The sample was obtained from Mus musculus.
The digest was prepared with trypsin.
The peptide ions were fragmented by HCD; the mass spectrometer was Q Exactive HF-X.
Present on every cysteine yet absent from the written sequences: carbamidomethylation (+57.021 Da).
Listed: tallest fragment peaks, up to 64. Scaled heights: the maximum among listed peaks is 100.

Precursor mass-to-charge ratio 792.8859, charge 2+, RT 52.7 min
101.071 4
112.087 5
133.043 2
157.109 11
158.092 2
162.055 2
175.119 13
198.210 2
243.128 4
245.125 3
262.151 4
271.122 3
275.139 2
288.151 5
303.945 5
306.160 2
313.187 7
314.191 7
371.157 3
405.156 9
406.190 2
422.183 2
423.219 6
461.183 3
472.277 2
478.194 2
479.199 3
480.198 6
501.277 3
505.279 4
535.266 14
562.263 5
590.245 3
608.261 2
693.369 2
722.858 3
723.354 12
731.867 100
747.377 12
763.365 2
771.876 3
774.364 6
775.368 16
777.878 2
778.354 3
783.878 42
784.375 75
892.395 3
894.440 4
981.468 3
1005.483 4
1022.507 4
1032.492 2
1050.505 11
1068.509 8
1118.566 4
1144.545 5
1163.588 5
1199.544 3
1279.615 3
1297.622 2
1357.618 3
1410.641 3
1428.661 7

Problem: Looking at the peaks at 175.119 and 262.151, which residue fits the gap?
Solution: The gap is 87.032, which matches serine (S), residue mass 87.032.

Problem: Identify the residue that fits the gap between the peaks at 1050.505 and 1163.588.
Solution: The spacing of 113.083 matches leucine or isoleucine (L/I), whose residue mass is 113.084.

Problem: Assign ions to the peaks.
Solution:
y1 175.119
y2 262.151
y3 422.183
y4 535.266
y6 778.354
y7 892.395
y8 1005.483
y9 1118.566
y11 1428.661
b5 693.369
b8 1050.505
b9 1163.588
b11 1410.641
y1-H2O 157.109
y1-NH3 158.092
y2-NH3 245.125
y3-NH3 405.156
b8-H2O 1032.492
a8 1022.507
parent-H2O^2 783.878
parent-NH3^2 784.375
immonium R-NH3 112.087
immonium C(cam) 133.043

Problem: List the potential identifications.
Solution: RM(ox)YIINNEICSR
Match confidence: 0.99
Another precursor seems to contribute: QTSAMSSFGGTGGGSVR, charge 2, m/z 793.86; its peaks: y9 747.377, y10 894.440, y12 1068.509, y13 1199.544, y15 1357.618